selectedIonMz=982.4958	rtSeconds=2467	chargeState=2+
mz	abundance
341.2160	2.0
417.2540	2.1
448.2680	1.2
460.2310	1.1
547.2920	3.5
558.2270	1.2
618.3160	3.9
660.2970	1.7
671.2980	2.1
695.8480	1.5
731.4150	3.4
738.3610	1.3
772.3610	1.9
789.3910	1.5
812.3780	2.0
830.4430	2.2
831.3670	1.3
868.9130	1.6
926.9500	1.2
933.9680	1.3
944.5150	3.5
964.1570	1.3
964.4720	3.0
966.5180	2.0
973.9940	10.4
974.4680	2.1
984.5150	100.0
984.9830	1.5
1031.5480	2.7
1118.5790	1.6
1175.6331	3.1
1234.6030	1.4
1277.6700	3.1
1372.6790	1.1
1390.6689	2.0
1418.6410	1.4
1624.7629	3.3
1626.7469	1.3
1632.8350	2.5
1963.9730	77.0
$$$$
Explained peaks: y5 (547.29); y6 +A (618.32); y7 +L (731.42); y9 +NV (944.52); y10 +S (1031.55); y11 +S (1118.58); y14 +NTG (1390.67); y14^2 (695.85); y16 +LE (1632.84); b7 (789.39); y14-H2O (1372.68); b6-NH3 (671.30); b7-NH3 (772.36); parent-NH3^2 (973.99); parent (1963.97)
Hits:
- LSMLENTGSSNVLASAVDR | 99%
Error: +4.6 ppm
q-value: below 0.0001
Source protein: Iron complex outermembrane recepter protein (SAMN05444388_101738, A0A1M5H7Y5)
Location: 976-994
Precursor neutral mass: 1962.977 Da

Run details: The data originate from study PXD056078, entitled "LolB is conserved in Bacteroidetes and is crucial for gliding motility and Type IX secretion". Organism(s): Flavobacterium johnsoniae. For digestion, trypsin was used. Instrument: timsTOF Pro.